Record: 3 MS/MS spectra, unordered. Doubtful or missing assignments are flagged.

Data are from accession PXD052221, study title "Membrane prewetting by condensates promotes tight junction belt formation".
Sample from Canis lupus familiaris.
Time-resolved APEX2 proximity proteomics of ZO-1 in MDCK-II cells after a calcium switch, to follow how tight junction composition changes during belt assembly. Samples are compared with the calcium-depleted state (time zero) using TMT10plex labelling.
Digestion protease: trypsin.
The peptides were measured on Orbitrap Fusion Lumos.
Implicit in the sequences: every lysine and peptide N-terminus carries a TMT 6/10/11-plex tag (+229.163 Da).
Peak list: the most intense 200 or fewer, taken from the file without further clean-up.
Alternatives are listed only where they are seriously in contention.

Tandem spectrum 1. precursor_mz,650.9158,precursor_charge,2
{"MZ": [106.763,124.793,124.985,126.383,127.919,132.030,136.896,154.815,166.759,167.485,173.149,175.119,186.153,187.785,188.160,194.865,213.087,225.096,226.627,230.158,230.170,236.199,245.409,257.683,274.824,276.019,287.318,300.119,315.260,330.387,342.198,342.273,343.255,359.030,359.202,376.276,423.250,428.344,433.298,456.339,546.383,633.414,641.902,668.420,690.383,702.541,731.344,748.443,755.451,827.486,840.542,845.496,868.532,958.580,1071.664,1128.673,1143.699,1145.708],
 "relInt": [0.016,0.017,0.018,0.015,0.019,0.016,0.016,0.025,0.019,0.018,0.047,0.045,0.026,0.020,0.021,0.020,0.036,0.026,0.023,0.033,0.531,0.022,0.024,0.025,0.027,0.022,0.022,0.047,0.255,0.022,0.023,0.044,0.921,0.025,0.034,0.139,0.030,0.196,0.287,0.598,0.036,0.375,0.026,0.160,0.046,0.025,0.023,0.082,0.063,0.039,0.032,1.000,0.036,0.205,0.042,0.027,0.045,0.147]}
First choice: LIPDSLGK
P(correct): 0.50
Alternatives: LIPDSIGK - 0.50
The I/L forms fit the peaks equally well.
Neutral mass: 1299.817 Da
Explained peaks for the first candidate: y1 (376.28), y2 (433.30), y3 (546.38), y4 (633.41), y5 (748.44), y6 (845.50), y6++ (423.25), y7 (958.58), b1 (343.26), b2 (456.34), b4 (668.42), b5 (755.45), b6 (868.53), y6-H2O (827.49), a1 (315.26), a2 (428.34), a6 (840.54), internal-PD (213.09), internal-PDS (300.12), tag ion (230.17)

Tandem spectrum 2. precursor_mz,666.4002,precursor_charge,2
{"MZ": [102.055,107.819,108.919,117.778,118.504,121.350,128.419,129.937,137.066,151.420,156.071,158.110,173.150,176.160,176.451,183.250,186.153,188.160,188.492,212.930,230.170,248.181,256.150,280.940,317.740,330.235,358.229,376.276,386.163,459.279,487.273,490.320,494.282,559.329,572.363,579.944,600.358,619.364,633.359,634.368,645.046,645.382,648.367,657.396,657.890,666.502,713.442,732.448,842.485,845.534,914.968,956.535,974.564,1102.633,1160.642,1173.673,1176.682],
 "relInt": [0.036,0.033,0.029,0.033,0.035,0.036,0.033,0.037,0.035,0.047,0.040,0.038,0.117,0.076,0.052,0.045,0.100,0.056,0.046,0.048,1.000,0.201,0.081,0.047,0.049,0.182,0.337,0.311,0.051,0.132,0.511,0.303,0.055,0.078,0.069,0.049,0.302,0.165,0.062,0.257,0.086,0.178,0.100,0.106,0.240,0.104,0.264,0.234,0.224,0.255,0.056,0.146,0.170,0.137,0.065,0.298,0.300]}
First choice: QEILENK
P(correct): 0.99
Mods: only the fixed ones; Neutral mass: 1330.786 Da
Explained peaks: y1 (376.28), y2 (490.32), y3 (619.36), y4 (732.45), y5 (845.53), b1 (358.23), b2 (487.27), b3 (600.36), b4 (713.44), b5 (842.49), b6 (956.54), a1 (330.24), a2 (459.28), a3 (572.36), precursor-H2O++ (657.40), precursor-NH3++ (657.89), imm E (102.06), tag ion (230.17)

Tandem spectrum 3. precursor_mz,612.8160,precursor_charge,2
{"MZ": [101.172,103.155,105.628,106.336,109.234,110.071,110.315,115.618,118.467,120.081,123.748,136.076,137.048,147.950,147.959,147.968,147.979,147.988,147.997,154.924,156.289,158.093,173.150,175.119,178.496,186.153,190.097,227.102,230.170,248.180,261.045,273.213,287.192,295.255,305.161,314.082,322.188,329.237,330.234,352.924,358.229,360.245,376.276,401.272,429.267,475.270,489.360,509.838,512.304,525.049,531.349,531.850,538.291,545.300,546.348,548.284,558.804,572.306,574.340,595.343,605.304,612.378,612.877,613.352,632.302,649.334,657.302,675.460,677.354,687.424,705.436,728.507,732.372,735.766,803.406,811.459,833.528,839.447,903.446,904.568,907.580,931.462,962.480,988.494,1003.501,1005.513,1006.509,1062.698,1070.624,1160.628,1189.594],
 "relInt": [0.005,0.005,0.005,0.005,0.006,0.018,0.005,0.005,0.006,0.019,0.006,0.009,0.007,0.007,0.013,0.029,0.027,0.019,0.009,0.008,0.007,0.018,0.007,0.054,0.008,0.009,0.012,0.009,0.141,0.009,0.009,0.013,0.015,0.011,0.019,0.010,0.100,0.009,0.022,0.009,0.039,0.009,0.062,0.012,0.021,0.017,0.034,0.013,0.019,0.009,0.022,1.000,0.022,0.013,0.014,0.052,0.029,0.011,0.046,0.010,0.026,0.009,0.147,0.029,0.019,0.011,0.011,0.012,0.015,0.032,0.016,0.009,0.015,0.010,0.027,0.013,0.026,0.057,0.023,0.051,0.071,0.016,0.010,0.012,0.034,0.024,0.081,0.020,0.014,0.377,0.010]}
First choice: QAM[+15.9949]TPEFR
P(correct): 0.90
Mods: oxidation on M3; Source protein: Serine hydroxymethyltransferase (SHMT1, A0A8P0NUV5); Location: 342-349; Protein's organism: Canis lupus; Neutral mass: 1223.617 Da
Explained peaks: y1 (175.12), y2 (322.19), y4 (548.28), y5 (649.33), b1 (358.23), b2 (429.27), b4 (677.35), b6 (903.45), y1-NH3 (158.09), y2-NH3 (305.16), y5-NH3 (632.30), y6-CH4SO (732.37), y7-CH4SO (803.41), b3-CH4SO (512.30), b4-CH4SO (613.35), b6-CH4SO (839.45), a1 (330.23), a2 (401.27), imm F (120.08), tag ion (230.17)